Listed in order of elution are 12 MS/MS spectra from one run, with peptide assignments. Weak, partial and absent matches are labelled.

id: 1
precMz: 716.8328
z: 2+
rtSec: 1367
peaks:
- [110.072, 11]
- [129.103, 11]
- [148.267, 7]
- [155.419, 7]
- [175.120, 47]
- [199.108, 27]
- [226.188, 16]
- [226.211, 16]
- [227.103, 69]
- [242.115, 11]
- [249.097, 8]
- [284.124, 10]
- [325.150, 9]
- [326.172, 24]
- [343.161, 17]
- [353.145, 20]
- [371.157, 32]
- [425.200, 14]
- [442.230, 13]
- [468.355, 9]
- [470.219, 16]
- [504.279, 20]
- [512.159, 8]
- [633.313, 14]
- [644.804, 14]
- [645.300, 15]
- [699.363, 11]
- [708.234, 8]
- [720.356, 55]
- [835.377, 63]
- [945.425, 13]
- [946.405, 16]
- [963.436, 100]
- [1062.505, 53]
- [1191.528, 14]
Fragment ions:
  175.120 y1
  199.108 int. PE-CO
  227.103 int. PE
  242.115 b3
  284.124 int. GPE
  326.172 int. PEV
  343.161 a4
  353.145 b4-H2O
  371.157 b4
  442.230 a5
  470.219 b5
  504.279 y4
  633.313 y5
  644.804 y11++
  645.300 y11++ isotope
  720.356 y6
  835.377 y7
  945.425 y8-H2O
  946.405 y8-NH3
  963.436 y8
  1062.505 y9
  1191.528 y10
Matches:
#1 SGPEVQDSETVER, probability 99%
Share of listed intensity explained: 83% | Measured neutral mass: 1431.651 Da | Specificity: one end was not made by the enzyme

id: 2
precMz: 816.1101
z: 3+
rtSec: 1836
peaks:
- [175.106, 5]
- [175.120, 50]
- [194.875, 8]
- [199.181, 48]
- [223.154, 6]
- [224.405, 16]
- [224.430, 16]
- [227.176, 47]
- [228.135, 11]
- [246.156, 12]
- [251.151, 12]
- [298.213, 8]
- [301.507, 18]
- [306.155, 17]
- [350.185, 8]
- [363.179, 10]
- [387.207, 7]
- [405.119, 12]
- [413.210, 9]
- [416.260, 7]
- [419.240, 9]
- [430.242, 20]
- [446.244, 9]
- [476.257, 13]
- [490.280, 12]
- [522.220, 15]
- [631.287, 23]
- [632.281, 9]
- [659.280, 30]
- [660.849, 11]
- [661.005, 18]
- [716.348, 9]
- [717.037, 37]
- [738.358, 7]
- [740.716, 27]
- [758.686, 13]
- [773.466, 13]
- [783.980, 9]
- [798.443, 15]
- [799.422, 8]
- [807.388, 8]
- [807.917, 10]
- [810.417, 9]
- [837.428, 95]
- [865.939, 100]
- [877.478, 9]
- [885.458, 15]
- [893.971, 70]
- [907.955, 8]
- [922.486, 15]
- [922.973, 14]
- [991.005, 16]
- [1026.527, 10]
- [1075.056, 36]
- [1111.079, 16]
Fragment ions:
  175.120 y1
  199.181 a2
  227.176 b2
  246.156 y2
  298.213 b3
  363.179 int. PAH(cam)
  413.210 y4-NH3
  430.242 y4
  717.037 y19+++
  740.716 y20+++
  773.466 b7
  837.428 y15++
  885.458 y16-NH3++
  893.971 y16++
  991.005 y17++
  1026.527 y18++
  1075.056 y19++
Matches:
#1 LLAPAH(cam)LPQEQSQRPGHVPSAR, probability 35%
#2 something unlisted, probability 65%
Measured neutral mass: 2445.308 Da

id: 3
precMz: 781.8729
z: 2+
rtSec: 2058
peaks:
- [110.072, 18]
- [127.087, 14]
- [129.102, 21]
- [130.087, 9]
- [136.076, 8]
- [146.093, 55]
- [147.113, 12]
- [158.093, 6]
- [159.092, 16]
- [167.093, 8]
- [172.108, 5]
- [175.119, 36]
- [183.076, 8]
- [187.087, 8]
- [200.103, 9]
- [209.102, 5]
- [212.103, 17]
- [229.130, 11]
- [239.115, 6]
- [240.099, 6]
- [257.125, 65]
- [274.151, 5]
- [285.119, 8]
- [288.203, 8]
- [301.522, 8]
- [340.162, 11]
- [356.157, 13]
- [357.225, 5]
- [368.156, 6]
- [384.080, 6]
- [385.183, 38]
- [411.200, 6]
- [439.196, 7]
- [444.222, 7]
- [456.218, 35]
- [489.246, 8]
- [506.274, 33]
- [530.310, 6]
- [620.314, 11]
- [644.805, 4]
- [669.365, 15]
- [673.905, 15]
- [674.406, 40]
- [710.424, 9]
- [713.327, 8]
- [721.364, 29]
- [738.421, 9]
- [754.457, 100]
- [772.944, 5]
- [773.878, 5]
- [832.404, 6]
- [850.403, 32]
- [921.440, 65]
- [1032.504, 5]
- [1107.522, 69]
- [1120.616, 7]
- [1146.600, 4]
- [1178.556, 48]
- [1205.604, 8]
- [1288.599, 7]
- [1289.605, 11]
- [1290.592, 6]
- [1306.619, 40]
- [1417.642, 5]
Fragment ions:
  136.076 immonium Y
  158.093 y1-NH3
  159.092 immonium W
  172.108 int. QA-CO
  175.119 y1
  200.103 int. QA
  212.103 int. NP
  229.130 a2
  239.115 b2-H2O
  240.099 b2-NH3
  257.125 b2
  368.156 b3-NH3
  385.183 b3
  439.196 b4-NH3
  456.218 b4
  489.246 y4-NH3
  506.274 y4
  620.314 y5
  644.805 y11-H2O++
  713.327 b6
  721.364 y6
  832.404 y7-H2O
  850.403 y7
  921.440 y8
  1107.522 y9
  1178.556 y10
  1288.599 y11-H2O
  1289.605 y11-NH3
  1306.619 y11
  1417.642 y12-NH3
Matches:
#1 (cam)-AQQAWAETNPYAR, probability 65%
#2 something unlisted, probability 35%
Measured neutral mass: 1561.731 Da

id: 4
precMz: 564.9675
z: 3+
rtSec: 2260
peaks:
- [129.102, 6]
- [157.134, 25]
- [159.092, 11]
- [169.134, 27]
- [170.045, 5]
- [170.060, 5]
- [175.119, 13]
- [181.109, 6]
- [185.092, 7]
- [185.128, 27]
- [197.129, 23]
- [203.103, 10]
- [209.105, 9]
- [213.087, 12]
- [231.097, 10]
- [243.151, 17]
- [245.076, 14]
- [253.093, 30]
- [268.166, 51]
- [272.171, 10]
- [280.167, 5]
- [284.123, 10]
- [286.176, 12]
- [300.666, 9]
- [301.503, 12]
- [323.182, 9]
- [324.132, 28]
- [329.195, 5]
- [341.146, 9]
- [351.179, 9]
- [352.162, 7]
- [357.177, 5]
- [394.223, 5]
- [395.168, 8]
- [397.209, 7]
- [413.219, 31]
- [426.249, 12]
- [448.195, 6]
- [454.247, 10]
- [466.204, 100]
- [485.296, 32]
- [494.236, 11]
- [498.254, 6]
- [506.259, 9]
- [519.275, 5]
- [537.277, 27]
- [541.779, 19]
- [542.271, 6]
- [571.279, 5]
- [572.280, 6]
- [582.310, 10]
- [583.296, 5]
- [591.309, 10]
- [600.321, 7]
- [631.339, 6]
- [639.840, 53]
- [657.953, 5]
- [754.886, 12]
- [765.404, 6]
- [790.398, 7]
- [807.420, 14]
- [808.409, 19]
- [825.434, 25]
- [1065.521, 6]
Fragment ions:
  157.134 a2
  159.092 immonium W
  169.134 int. PV-CO
  175.119 y1
  185.128 b2
  197.129 int. PV
  203.103 int. TE-CO
  213.087 int. TE-H2O
  231.097 int. TE
  243.151 y4++
  268.166 b3-H2O
  272.171 y2
  286.176 b3
  300.666 y5++
  341.146 int. PQN(deam)
  397.209 b4-H2O
  413.219 y7++
  454.247 int. PVAW
  485.296 y4
  506.259 y8++
  541.779 y9++
  583.296 y5-NH3
  591.309 y10++
  600.321 y5
  639.840 y11++
  754.886 y13++
  790.398 y14++
  808.409 y7-NH3
  825.434 y7
  1065.521 y9-NH3
Matches:
#1 LATEPVAWPQN(deam)GRPR, probability 99%
Share of listed intensity explained: 56% | Measured neutral mass: 1691.881 Da

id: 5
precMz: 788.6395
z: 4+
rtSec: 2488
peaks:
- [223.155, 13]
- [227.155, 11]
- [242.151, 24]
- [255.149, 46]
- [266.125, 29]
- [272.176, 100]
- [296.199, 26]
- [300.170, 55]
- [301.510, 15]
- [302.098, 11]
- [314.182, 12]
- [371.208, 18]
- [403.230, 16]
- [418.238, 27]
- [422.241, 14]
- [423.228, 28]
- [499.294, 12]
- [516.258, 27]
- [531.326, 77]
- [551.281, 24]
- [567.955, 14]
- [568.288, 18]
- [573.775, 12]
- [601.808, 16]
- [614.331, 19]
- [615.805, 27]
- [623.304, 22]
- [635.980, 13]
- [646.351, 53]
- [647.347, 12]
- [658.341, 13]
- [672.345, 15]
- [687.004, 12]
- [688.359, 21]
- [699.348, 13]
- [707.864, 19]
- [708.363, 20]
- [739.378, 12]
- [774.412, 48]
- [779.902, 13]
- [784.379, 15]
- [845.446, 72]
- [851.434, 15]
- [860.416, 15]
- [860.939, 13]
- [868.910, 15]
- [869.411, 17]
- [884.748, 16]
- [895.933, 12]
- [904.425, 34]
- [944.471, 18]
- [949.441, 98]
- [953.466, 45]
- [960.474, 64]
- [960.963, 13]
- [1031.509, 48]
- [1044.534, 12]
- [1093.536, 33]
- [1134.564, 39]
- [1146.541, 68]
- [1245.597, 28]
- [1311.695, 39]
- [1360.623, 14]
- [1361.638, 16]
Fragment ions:
  272.176 a2
  300.170 b2
  302.098 int. N(deam)GE
  371.208 b3
  418.238 y3
  423.228 y7++
  499.294 b4
  516.258 y9++
  531.326 y4
  573.775 y10++
  614.331 b5
  615.805 b11++
  623.304 y11++
  635.980 b18+++
  646.351 y5
  672.345 b12++
  699.348 b13-NH3++
  707.864 b13++
  708.363 b13++ isotope
  774.412 y6
  784.379 y22+++
  845.446 y7
  851.434 b16-H2O++
  868.910 y16++
  869.411 y16++ isotope
  884.748 y25+++
  904.425 y17++
  944.471 b18-H2O++
  953.466 b18++
  960.474 y8
  960.963 y18++
  1031.509 y9
  1093.536 b10
  1146.541 y10
  1245.597 y11
  1360.623 y12
  1361.638 y12 isotope
Matches:
#1 WLAKN(deam)GEGVHHIAFGTADVDADAQDIRDK as its M+1 isotope, probability 90%
Share of listed intensity explained: 66% | Measured neutral mass: 3150.529 Da (M+1 peak)

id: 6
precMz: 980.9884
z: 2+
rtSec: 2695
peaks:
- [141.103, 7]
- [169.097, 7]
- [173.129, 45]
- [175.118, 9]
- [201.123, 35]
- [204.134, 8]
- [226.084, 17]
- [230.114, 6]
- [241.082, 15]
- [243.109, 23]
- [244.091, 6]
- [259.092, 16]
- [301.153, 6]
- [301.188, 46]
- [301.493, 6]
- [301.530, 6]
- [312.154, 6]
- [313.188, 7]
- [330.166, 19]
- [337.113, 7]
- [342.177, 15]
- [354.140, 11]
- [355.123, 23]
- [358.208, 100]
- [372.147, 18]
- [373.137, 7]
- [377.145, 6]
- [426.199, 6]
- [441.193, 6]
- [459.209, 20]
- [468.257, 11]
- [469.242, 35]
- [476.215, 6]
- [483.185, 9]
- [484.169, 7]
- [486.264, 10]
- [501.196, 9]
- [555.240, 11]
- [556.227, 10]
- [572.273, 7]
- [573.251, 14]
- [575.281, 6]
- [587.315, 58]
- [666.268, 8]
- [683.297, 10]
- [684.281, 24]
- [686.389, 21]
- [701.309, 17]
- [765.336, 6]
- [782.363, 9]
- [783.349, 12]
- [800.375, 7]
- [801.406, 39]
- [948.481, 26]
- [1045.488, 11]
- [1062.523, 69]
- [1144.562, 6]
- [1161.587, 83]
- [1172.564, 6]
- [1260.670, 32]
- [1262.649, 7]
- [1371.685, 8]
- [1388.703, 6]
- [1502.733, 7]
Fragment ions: none
Matches: unknown
Measured neutral mass: 1959.962 Da

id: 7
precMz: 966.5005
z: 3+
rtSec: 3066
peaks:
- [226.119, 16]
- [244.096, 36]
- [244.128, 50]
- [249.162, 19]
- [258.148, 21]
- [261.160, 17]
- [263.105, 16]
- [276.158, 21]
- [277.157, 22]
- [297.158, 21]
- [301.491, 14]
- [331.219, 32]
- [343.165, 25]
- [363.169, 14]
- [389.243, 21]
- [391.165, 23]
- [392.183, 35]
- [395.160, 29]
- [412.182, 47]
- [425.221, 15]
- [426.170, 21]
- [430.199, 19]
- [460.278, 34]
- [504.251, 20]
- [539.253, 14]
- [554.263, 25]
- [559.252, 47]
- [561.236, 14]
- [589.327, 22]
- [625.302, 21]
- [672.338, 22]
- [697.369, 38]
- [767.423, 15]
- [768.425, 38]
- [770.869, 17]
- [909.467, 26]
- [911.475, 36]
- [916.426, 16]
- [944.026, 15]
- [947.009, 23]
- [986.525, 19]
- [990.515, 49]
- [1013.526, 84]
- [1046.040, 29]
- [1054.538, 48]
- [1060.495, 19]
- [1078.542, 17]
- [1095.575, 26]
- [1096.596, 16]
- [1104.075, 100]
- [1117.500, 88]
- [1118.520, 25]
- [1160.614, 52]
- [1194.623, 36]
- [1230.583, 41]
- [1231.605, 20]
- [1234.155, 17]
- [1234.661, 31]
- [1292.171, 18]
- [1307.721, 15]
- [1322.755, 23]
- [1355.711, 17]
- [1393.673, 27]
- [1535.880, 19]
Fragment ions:
  226.119 b3-H2O
  244.096 int. GAD
  244.128 b3
  258.148 y2-H2O
  261.160 int. FI
  263.105 int. DF
  276.158 y2
  297.158 b4-H2O
  343.165 int. VGAD
  389.243 y3
  391.165 int. GADF
  412.182 b5-H2O
  430.199 b5
  460.278 y4
  554.263 int. PQAQE
  559.252 b6-H2O
  589.327 y5
  672.338 b7-H2O
  768.425 y14++
  911.475 y17++
  947.009 y18++
  990.515 y19++
  1013.526 y9
  1046.040 b21-H2O++
  1054.538 y20++
  1095.575 y10-NH3
  1104.075 y21++
  1160.614 y22++
  1234.155 y23++
  1234.661 y23++ isotope
  1322.755 y12
  1355.711 y26++
  1535.880 y14
Matches:
#1 SVGADFIVQSAGNDGRPIVPQAQEALEK as its M+1 isotope, probability 99%
Share of listed intensity explained: 59% | Measured neutral mass: 2896.480 Da (M+1 peak)

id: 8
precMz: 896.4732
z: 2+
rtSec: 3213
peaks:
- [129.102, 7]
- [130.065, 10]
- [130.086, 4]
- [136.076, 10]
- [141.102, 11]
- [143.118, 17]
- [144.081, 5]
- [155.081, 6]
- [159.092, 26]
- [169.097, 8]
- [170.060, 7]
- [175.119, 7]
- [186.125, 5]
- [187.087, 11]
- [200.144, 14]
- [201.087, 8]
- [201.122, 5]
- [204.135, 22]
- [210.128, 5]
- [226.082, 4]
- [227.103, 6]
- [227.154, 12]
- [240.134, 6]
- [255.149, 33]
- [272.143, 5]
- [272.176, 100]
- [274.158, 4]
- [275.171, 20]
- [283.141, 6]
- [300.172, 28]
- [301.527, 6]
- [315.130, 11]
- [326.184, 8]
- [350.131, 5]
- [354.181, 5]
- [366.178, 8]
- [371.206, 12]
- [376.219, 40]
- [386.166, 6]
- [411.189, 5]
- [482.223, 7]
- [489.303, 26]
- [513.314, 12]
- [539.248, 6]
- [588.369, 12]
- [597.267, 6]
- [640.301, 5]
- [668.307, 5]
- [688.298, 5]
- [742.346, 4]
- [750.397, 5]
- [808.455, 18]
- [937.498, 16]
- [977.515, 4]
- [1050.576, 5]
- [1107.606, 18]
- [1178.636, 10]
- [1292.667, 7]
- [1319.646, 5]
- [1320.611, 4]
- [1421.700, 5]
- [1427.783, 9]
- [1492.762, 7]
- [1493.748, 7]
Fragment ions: none
Matches: not identified
Measured neutral mass: 1790.932 Da

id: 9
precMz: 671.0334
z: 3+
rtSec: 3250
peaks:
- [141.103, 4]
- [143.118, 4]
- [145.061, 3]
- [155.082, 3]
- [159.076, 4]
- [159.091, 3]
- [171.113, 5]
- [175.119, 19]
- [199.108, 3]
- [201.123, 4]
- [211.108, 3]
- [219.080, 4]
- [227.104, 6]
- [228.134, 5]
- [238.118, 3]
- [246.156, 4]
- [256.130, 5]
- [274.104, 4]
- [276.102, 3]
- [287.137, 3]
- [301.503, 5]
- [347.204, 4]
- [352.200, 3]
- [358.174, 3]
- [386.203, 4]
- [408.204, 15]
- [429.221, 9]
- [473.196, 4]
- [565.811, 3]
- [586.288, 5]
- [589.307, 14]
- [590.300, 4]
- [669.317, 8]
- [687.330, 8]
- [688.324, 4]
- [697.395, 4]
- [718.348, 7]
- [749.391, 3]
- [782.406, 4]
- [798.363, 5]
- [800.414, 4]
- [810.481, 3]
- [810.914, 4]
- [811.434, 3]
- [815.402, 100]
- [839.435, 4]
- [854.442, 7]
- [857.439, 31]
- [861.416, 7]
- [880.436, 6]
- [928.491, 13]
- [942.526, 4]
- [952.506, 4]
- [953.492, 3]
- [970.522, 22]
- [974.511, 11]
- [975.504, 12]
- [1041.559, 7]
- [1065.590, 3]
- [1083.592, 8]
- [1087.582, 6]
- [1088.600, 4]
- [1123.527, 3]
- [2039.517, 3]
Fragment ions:
  143.118 int. IG-CO
  171.113 int. IG
  175.119 y1
  199.108 int. PE-CO
  227.104 int. PE
  246.156 y2
  347.204 y3
  358.174 b3
  408.204 y7++
  429.221 b8++
  473.196 b4
  586.288 b5
  589.307 y5
  669.317 b6-H2O
  687.330 b6
  718.348 y6
  782.406 b7-H2O
  800.414 b7
  815.402 y7
  839.435 b8-H2O
  857.439 b8
  928.491 y8
  942.526 a9
  952.506 b9-H2O
  953.492 b9-NH3
  970.522 b9
  1041.559 y9
  1065.590 b10-H2O
  1083.592 b10
Matches:
#1 (cam)-KGDDITIGLLLPENQTAR, probability 60%
#2 K(cam)GDDITIGLLLPENQTAR, probability 10%
#3 something unlisted, probability 30%
Measured neutral mass: 2010.078 Da

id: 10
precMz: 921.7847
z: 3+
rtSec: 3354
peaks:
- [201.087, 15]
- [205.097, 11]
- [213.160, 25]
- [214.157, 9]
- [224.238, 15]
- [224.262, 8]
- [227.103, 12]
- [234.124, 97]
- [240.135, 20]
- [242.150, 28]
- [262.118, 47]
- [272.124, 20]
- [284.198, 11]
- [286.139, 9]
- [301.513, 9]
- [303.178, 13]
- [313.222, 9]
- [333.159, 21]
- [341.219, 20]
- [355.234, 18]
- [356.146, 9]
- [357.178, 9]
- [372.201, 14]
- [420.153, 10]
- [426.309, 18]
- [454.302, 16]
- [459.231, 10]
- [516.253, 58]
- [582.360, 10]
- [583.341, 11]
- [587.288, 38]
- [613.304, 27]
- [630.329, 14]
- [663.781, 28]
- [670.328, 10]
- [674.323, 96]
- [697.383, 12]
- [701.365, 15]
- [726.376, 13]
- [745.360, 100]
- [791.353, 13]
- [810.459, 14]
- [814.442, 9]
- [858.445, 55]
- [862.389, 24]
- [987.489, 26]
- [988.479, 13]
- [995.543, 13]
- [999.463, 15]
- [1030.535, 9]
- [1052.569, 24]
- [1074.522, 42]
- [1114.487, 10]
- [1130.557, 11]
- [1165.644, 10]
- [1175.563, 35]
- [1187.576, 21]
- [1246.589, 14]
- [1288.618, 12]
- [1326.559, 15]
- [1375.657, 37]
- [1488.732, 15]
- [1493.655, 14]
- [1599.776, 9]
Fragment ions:
  234.124 a2
  262.118 b2
  272.124 int. AEA
  284.198 int. GII
  286.139 int. DGI
  333.159 b3
  355.234 int. IIQ
  613.304 y6
  1130.557 y11
  1187.576 y12
  1288.618 y13
  1375.657 y14
  1488.732 y15
  1599.776 y16-NH3
Matches:
#1 (cam)-GFAEAESDGIIQISTGGAEFLGGQHSK, probability 35%
#2 something unlisted, probability 65%
Measured neutral mass: 2762.332 Da

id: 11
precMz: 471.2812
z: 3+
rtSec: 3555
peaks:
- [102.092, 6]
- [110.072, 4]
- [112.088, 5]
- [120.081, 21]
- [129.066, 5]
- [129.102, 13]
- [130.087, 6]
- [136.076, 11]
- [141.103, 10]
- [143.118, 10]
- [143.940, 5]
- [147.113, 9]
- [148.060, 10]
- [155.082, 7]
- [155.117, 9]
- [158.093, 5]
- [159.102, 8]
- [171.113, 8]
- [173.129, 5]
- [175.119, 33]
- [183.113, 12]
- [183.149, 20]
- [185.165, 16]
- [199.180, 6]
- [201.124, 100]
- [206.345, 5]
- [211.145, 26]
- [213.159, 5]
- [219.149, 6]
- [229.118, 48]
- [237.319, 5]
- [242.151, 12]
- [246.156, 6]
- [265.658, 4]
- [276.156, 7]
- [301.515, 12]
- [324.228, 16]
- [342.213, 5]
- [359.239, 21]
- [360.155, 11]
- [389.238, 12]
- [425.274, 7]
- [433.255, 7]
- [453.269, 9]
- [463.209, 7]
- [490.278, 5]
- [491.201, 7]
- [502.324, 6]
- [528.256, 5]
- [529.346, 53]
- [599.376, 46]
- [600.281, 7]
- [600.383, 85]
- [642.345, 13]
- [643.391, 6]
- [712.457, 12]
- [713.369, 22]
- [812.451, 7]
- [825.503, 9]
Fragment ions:
  112.088 immonium R-NH3
  158.093 y1-NH3
  175.119 y1
  242.151 int. AVA
  246.156 y2
  342.213 y3-NH3
  359.239 y3
  453.269 b4-NH3
  529.346 y5
  600.383 y6
  642.345 b5
  812.451 b7
Matches:
#1 KLDLD(cam)AVAGILAR, probability 45%
#2 KLD(cam)LDAVAGILAR, probability 20%
#3 K(cam)LDLDAVAGILAR, probability 5%
#4 something unlisted, probability 30%
Measured neutral mass: 1410.822 Da

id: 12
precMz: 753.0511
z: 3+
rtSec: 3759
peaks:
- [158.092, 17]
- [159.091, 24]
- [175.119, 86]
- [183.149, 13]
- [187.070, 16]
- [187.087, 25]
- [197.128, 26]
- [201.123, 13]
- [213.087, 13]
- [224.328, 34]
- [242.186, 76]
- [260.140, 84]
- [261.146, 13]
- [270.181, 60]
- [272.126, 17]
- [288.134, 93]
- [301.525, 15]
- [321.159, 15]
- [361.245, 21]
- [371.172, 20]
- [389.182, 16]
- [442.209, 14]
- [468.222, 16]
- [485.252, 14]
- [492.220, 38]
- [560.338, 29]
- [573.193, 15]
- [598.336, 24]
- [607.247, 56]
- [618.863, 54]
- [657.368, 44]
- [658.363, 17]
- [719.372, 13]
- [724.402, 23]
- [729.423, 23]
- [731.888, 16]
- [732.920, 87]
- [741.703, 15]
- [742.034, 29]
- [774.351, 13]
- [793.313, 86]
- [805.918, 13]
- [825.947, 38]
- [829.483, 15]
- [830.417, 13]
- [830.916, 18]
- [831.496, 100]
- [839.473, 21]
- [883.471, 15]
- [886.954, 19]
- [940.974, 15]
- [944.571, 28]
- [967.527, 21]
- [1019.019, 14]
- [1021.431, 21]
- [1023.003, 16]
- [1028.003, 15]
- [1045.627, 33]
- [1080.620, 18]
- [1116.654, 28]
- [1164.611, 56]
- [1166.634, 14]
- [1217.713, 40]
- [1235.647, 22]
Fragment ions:
  158.092 y1-NH3
  175.119 y1
  321.159 y2-NH3
  468.222 y3-NH3
  485.252 y3
  492.220 b3
  598.336 y4
  607.247 b4
  618.863 y9++
  724.402 y11-NH3++
  732.920 y11++
  793.313 b6
  825.947 y13++
  830.417 b13++
  830.916 b13++ isotope
  839.473 y6
  883.471 y14++
  886.954 b14++
  940.974 y15++
  967.527 y7
  1021.431 b8
  1080.620 y8
Matches:
#1 (cam)-RYDDADLDRLQQILFYR, probability 60%
#2 RYD(cam)DADLDRLQQILFYR, probability 5%
#3 something unlisted, probability 35%
Measured neutral mass: 2256.131 Da

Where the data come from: Sample: Streptomyces peucetius subsp. caesius. The industrial Streptomyces peucetius strain G001 was engineered with aclarubicin and rhodomycin pathway genes and a dnrS deletion to produce N,N-dimethylated anthracyclines. Label-free quantitative proteomics of the engineered strain MAG304, grown in E1 medium and harvested after 2, 3 or 4 days, was used to check whether the P450 DoxA is abundant enough. The peptides result from digestion with trypsin. Spectra were acquired by HCD fragmentation; the instrument was Q Exactive HF.